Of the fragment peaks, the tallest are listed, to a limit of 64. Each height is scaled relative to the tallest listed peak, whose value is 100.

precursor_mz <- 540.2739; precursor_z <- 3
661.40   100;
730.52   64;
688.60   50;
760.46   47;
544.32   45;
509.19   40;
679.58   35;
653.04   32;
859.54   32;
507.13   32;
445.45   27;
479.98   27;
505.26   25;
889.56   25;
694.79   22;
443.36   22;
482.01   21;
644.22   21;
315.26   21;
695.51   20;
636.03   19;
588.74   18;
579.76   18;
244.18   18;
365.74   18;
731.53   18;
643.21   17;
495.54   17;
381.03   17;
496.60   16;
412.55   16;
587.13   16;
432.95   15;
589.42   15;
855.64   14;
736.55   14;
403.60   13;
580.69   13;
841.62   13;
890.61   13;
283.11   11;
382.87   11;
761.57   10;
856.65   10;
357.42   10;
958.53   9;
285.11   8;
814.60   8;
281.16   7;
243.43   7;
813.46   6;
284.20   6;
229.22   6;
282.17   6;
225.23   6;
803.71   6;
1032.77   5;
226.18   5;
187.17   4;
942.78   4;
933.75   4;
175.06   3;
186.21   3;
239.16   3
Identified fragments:
244.18  y2 +PK
315.26  y3 +A
443.36  y4 +Q
544.32  y5 +T
730.52  y6 +W
365.74  y6^2
859.54  y7 +E
958.53  y8 +V
479.98  y8^2
186.21  b1 +(cam)-K
661.40  b6
760.46  b7 +V
381.03  b7^2
889.56  b8 +E
445.45  b8^2
588.74  b10^2 +WT
653.04  b11^2 +Q
688.60  b12^2 +A
679.58  b12-H2O^2
731.53  y6+i
761.57  b7+i
890.61  b8+i
Top hit: (cam)-KDSSSVVEWTQAPK, probability 50%; alternatively K(cam)DSSSVVEWTQAPK, probability 15%; alternatively KD(cam)SSSVVEWTQAPK, probability 10%
The site of the modification is ambiguous.

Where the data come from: Sample: Homo sapiens. Experimental condition: strain: MDA-MB-231; material: cells; extract: avidin pulldown of biotinylated proteins. The enzyme used for digestion was trypsin. Measurements were performed with LTQ Orbitrap Velos as the instrument. Fragment m/z values are accurate only to about 0.5.